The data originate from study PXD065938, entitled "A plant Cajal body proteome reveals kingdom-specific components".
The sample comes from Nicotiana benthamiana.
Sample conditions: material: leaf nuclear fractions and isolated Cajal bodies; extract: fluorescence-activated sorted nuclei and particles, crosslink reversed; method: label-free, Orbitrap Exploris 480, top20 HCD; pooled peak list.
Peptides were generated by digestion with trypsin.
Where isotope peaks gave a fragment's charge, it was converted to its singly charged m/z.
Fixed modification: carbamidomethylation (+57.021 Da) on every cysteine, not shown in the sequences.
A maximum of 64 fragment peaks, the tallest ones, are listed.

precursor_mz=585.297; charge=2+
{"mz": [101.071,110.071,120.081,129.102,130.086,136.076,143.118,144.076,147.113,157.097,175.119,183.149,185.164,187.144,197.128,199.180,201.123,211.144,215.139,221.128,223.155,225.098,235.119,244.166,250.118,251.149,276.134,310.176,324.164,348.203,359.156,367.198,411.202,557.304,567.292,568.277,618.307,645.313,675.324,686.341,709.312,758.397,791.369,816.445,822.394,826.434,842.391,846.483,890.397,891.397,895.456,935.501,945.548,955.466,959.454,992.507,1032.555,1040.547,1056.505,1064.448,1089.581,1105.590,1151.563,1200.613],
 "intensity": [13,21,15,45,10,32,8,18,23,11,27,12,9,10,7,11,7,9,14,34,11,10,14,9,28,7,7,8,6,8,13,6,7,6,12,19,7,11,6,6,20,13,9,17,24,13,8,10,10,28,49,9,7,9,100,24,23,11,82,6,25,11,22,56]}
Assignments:
110.071 H immonium
175.119 y(1)
183.149 a(2)
211.144 b(2)
348.203 b(3)
645.313 y(5)-CH4SO
709.312 y(5)
758.397 y(6)-CH4SO
822.394 y(6)
895.456 y(7)-CH4SO
959.454 y(7)
992.507 y(8)-CH4SO
1056.505 y(8)
ID: IPHICNM(ox)LR, 0.95
Formula: C49H84N16O13S2
Cleavages seen: 5 of 8
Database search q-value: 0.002
Measured neutral mass: 1168.579 Da
Order not shown by the fragments: C5-L8